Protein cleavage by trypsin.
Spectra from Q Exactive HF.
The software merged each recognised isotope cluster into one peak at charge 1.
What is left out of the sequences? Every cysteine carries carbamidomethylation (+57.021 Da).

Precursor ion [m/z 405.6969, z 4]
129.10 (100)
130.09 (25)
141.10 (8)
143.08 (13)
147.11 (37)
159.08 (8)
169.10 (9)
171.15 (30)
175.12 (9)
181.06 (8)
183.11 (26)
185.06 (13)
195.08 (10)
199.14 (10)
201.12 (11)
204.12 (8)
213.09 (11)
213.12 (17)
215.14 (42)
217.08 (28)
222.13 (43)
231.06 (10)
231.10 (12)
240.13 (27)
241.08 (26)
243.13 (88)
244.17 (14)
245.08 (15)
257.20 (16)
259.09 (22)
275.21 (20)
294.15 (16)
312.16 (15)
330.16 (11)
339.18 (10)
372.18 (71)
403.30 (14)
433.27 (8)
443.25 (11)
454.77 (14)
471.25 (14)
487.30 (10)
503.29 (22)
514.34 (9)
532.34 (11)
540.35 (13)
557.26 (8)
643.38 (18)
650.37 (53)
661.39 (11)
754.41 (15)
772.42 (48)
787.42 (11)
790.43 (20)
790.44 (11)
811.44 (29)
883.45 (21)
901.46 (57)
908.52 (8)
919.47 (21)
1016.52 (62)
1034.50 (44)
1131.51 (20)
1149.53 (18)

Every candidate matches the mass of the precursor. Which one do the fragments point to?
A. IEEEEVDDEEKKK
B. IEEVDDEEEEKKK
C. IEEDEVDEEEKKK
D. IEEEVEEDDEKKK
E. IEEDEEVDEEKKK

Select B (IEEVDDEEEEKKK).

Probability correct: 0.99
Assignments:
129.10 → y1-H2O
243.13 → b2
372.18 → b3
901.46 → y7-H2O
772.42 → y6-H2O
1034.50 → y8
215.14 → a2
147.11 → y1
217.08 → DE-CO internal
241.08 → EE-H2O internal
130.09 → y1-NH3
259.09 → EE internal
919.47 → y7
1131.51 → y9-H2O
275.21 → y2
790.43 → y6
643.38 → y5-H2O
1149.53 → y9
257.20 → y2-H2O
245.08 → DE internal
471.25 → b4
403.30 → y3
231.10 → EE-CO internal
661.39 → y5
532.34 → y4
443.25 → a4
231.06 → DD internal
514.34 → y4-H2O